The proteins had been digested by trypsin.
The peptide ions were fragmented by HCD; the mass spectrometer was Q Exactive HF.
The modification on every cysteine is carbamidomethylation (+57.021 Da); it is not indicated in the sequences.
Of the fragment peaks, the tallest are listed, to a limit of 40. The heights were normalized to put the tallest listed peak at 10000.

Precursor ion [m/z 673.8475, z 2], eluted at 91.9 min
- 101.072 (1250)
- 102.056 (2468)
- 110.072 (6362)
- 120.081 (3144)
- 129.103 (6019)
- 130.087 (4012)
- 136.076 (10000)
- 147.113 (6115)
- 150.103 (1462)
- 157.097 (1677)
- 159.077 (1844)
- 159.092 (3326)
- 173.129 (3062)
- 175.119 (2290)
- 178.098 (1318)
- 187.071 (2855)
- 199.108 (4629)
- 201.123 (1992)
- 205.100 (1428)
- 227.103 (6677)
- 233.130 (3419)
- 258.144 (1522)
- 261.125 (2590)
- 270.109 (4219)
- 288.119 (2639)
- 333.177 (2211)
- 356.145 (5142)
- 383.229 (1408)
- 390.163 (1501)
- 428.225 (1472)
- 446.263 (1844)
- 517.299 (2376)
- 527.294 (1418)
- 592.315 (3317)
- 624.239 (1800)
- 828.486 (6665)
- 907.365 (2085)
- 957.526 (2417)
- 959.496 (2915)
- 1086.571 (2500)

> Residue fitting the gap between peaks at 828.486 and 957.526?
The separation is 129.040, consistent with glutamate (E) at residue mass 129.043.

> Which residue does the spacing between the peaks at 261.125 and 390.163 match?
The observed gap, 129.038, agrees with the residue mass of glutamate (E), 129.043.

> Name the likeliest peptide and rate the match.
YPEEPTIALGEK - confident

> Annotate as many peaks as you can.
y(1) +K = 147.113, y(3) +GE = 333.177, y(4) +L = 446.263, y(5) +A = 517.299, y(8) +PTI = 828.486, y(9) +E = 957.526, y(10) +E = 1086.571, y(11)²⁺ +P = 592.315, b(2) +YP = 261.125, b(3) +E = 390.163, y(1)-H2O = 129.103, y(1)-NH3 = 130.087, y(2)-H2O = 258.144, a(2) = 233.130, int. PT = 199.108, int. PE = 227.103, int. PEE = 356.145, int. PTIA = 383.229, imm E = 102.056, imm Y = 136.076
Another precursor seems to contribute: DATVGFLDVGHSK (2+), giving b(2) = 187.071, b(3) = 288.119, y(4) = 428.225, y(5) = 527.294, y(9) = 959.496